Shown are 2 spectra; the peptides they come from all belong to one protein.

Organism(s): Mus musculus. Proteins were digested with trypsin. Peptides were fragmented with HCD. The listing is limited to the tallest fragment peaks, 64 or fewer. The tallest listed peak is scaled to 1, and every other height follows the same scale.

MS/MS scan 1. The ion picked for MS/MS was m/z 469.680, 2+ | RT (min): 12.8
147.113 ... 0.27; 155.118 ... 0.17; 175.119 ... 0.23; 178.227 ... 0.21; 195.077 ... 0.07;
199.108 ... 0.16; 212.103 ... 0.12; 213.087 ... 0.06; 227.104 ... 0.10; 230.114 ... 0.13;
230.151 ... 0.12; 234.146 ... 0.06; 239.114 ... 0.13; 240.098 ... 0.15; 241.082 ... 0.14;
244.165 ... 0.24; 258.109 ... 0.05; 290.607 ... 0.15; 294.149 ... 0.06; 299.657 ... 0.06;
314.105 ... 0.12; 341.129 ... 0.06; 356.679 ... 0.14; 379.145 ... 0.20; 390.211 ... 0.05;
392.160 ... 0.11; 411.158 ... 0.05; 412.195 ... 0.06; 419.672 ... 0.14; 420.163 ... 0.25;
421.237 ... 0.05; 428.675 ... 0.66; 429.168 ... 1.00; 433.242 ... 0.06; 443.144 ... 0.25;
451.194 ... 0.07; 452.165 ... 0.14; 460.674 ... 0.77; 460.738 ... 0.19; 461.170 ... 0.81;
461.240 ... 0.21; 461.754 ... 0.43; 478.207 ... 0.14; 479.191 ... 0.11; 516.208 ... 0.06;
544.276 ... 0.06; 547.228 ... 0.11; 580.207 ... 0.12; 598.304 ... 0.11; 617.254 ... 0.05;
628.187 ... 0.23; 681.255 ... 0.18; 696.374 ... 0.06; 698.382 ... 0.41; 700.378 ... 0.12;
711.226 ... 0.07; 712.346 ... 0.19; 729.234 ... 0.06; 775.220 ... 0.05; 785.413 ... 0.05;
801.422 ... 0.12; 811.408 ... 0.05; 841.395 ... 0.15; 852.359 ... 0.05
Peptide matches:
  QETHC[+45.9877]M[+15.9949]K	0.99
Ion assignments:
- y1, 147.113
- a2, 230.114
- y2-CH4SO, 230.151
- b2-H2O, 240.098
- b2-NH3, 241.082
- b2, 258.109
- y4^2+, 290.607
- y2, 294.149
- b5-H2O^2+, 314.105
- y5^2+, 341.129
- y3-CH4SO, 379.145
- y3, 443.144
- precursor-H2O^2+, 460.674
- precursor-NH3^2+, 461.170
- b4-H2O, 478.207
- b4-NH3, 479.191
- y4-CH4SO, 516.208
- y4, 580.207
- y5-CH4SO, 617.254
- b5-NH3, 628.187
- y5, 681.255
- b6-NH3, 775.220

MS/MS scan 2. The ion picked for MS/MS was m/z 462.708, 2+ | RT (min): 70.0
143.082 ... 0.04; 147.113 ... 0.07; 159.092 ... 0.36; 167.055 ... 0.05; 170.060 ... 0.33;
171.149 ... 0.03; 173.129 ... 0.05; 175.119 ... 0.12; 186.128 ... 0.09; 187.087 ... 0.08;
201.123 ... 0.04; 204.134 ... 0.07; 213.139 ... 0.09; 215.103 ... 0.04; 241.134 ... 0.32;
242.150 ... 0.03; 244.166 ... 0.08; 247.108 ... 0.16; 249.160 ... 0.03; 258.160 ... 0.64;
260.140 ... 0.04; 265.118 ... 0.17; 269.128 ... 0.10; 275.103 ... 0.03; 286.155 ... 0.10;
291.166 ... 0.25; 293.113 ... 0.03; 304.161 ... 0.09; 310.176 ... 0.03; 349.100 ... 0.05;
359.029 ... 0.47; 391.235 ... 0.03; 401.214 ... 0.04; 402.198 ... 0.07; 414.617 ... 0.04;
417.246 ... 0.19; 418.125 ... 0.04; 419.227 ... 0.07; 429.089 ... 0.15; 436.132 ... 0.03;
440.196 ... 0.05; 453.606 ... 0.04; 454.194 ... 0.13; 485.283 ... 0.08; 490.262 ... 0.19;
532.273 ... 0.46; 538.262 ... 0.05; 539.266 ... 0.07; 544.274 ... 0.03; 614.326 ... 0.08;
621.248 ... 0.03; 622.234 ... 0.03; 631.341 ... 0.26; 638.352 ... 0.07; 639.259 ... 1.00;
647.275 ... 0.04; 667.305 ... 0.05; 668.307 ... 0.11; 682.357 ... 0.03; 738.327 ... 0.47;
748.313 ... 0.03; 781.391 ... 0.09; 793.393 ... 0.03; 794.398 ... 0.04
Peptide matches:
  WVC[+45.9877]AQSGK	0.99
Ion assignments:
- y1, 147.113
- immonium W, 159.092
- y2, 204.134
- a2, 258.160
- b2, 286.155
- y3, 291.166
- C[+45.9877]AQ internal, 349.100
- y4-H2O, 401.214
- y4-NH3, 402.198
- y4, 419.227
- C[+45.9877]AQS internal, 436.132
- precursor-NH3^2+, 454.194
- y5, 490.262
- y6-H2O, 621.248
- y6-NH3, 622.234
- y6, 639.259
- y7, 738.327

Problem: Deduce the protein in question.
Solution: E3 ubiquitin-protein ligase TRIM21 (Trim21, Q62191).

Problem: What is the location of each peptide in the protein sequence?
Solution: QETHCMK (92-98), WVCAQSGK (116-123).

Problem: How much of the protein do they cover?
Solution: They cover 3% of the protein, 15 of its 470 residues.